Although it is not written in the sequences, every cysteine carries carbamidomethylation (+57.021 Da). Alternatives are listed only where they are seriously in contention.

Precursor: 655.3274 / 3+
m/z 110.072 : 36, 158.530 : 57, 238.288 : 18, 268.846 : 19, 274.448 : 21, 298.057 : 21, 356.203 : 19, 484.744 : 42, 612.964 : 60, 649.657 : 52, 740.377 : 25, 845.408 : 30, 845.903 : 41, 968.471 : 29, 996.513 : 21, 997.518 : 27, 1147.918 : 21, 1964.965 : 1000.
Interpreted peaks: imm. H (110.07), b4 (356.20), y8²⁺ (484.74), p-NH3³⁺ (649.66), y6 (740.38), b17²⁺ (845.41), b17²⁺ iso1 (845.90), y8 (968.47), b11 (996.51)
Rank 1: RAGAPFGPGANPMHGRDQK (60%)
Precursor neutral mass: 1962.960 Da

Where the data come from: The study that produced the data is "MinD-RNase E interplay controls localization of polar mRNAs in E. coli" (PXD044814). Organism(s): Escherichia coli. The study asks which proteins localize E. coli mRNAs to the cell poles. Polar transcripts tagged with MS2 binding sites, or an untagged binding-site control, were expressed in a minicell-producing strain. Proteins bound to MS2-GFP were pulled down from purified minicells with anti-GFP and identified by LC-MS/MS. Recorded for this sample: strain: chi1488 (minicell-producing); material: minicells (cell poles); extract: anti-GFP pull-down of MS2-GFP-bound RNA, on-bead tryptic digest. Digestion was done with trypsin. For these measurements the instrument was Q Exactive Plus. Fragment peaks have been charge-reduced to 1+ wherever their charge could be determined.